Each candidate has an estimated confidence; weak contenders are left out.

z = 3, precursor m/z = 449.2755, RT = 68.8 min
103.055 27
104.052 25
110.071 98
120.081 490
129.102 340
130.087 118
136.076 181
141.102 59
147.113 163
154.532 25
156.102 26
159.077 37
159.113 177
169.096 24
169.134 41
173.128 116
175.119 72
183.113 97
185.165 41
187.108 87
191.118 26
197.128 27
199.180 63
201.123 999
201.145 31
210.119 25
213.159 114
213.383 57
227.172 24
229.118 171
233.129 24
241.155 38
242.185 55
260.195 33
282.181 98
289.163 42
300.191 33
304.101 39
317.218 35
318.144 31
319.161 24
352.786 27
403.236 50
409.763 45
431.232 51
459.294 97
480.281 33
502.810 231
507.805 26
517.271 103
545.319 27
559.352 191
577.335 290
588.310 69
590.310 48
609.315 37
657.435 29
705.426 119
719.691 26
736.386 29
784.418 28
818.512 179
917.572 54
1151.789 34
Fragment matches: y1 at 147.113 | y2 at 260.195 | y3 at 317.218 | y3^2+ at 159.113 | y4 at 480.281 | y5 at 577.335 | y6 at 705.426 | y7 at 818.512 | y7^2+ at 409.763 | y8 at 917.572 | y8^2+ at 459.294 | y9^2+ at 502.810 | y10^2+ at 559.352 | b2 at 229.118 | y1-H2O at 129.102 | y1-NH3 at 130.087 | y2-H2O at 242.185 | y3-NH3 at 300.191 | a2 at 201.123 | int SV-H2O at 169.096 | int VL-CO at 185.165 | int SV at 187.108 | int VL at 213.159 | int PYG at 318.144 | Imm-Y at 136.076
Suggested sequence: DLLSVLKPYGIK (confidence 0.99)
Molecular formula: C64H108N14O17 | Monoisotopic mass: 1344.8017 Da | Share of listed intensity explained: 63% | Bond coverage: 10 of 11 | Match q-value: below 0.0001 | Precursor neutral mass: 1344.805 Da

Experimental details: Sample origin: Maribacter sp. MAR_2009_72. Recorded for this sample: strain: MAR_2009_72 (DSM 29384); material: cells; medium: HaHa_100V with 0.3 g/L casamino acids; treatment: galactose; dose: 2 g/L; time: harvest at OD600 0.25. Cleavage enzyme: trypsin. Note that the data were acquired on Q Exactive HF with HCD fragmentation.